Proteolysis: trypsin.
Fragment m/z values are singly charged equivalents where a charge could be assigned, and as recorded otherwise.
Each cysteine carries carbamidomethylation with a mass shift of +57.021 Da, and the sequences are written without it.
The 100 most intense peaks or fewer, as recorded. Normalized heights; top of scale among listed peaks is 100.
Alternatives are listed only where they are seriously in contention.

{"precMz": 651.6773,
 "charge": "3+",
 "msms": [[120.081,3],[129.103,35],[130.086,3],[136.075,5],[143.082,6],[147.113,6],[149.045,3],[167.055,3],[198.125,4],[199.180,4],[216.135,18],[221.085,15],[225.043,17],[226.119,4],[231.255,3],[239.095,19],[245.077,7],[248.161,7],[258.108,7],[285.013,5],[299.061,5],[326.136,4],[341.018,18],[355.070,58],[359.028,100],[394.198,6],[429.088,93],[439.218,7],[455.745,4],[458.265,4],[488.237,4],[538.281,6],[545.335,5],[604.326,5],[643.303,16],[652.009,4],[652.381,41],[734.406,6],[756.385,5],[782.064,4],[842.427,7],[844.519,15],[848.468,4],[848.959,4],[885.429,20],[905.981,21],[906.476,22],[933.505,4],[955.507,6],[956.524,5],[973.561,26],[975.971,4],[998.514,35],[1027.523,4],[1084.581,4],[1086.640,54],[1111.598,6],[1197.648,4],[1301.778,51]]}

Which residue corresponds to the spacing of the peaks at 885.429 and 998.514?
Measured gap 113.085 versus residue mass 113.084: a match to leucine or isoleucine (L/I).

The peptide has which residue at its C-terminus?
K, lysine.

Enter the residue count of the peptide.
17 amino acid residues.

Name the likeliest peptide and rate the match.
AADEVDKLILELHEETK - firm

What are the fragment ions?
129.10 y1-H2O, 998.51 y8, 906.48 y15++ M+1, 905.98 y15++, 885.43 y7, 643.30 y5, 842.43 b8, 248.16 y2, 258.11 b3, 734.41 y12++, 1111.60 y9, 147.11 y1, 955.51 b9, 143.08 b2, 604.33 y10-NH3++, 756.39 y6, 848.47 y14++, 488.24 y4-H2O, 1197.65 b11, 130.09 y1-NH3

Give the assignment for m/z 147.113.
mz=147.113; ion=y1; description=the last residue (K), charge 1+

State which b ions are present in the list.
b2, b3, b8, b9 and b11.